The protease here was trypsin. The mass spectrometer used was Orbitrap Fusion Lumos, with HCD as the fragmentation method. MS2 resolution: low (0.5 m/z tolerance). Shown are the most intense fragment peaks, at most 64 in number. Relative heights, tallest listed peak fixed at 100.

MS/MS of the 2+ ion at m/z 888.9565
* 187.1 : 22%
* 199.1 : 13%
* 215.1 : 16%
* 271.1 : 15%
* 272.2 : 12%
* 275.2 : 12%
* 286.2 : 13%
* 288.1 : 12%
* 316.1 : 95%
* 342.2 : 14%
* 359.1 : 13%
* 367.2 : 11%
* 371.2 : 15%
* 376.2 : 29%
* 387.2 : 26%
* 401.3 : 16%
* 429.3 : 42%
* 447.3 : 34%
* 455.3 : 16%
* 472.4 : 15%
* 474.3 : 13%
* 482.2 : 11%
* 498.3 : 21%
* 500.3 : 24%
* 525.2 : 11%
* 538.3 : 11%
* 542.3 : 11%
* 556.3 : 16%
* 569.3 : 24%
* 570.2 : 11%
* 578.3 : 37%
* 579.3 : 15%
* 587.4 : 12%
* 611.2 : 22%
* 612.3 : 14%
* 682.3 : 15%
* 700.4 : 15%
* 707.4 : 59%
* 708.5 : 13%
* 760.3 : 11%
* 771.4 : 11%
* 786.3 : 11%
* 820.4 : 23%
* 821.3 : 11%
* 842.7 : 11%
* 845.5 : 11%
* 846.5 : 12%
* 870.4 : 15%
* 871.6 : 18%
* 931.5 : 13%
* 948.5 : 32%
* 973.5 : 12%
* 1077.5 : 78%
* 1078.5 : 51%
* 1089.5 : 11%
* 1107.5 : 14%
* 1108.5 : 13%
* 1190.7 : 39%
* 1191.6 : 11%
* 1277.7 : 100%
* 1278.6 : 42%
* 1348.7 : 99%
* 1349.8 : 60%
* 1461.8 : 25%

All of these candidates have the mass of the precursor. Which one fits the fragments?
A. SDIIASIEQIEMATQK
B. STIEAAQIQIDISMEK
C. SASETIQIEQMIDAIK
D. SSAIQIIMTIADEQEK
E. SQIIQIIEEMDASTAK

A, peptide SDIIASIEQIEMATQK. Matches among the b and y ions: 19 for A, 3 for B, 2 for C, 2 for D and 2 for E.

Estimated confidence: 99%
Annotation:
275.2,y2+
288.1,a3+
316.1,b3+
376.2,y3+
401.3,a4+
429.3,b4+
447.3,y4+
472.4,a5+
482.2,b5-H2O+
500.3,b5+
569.3,b6-H2O+
570.2,b6-H2O+ M+1
578.3,y5+
579.3,y5+ M+1
587.4,b6+
700.4,b7+
707.4,y6+
708.5,y6+ M+1
820.4,y7+
821.3,y7+ M+1
845.5,y15++
931.5,y8-NH3+
948.5,y8+
1077.5,y9+
1078.5,y9+ M+1
1190.7,y10+
1191.6,y10+ M+1
1277.7,y11+
1278.6,y11+ M+1
1348.7,y12+
1349.8,y12+ M+1
1461.8,y13+